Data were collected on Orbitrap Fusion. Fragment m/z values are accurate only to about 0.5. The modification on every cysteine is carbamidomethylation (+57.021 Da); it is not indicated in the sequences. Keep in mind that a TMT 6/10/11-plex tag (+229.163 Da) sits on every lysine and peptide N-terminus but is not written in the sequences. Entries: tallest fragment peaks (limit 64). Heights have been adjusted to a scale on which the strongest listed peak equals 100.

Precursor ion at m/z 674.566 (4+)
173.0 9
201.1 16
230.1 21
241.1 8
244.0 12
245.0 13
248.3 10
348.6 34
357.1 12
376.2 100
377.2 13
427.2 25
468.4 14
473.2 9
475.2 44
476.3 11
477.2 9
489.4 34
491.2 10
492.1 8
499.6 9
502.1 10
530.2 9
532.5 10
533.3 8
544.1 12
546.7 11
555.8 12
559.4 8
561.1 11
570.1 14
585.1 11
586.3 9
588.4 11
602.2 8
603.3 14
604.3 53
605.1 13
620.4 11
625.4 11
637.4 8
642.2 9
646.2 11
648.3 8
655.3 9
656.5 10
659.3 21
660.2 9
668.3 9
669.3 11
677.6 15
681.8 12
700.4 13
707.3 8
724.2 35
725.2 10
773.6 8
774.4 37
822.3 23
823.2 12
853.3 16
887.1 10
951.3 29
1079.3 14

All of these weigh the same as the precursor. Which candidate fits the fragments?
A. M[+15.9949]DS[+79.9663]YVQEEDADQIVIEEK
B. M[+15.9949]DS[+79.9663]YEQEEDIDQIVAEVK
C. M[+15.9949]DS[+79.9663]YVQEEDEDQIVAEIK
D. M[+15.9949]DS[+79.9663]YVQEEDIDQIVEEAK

M[+15.9949]DS[+79.9663]YEQEEDIDQIVAEVK, option B. The matched b and y ions number 8 for A, 10 for B, 8 for C and 6 for D.

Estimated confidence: 99%
Marked peaks: {"376.2": "y1", "475.2": "y2", "476.3": "y2 isotope", "604.3": "y3", "677.6": "b9-H3PO4++", "724.2": "b4-H3PO4", "725.2": "b4-H3PO4 isotope", "774.4": "y5", "822.3": "b4", "823.2": "b4 isotope", "853.3": "b5-H3PO4", "951.3": "b5", "1079.3": "b6"}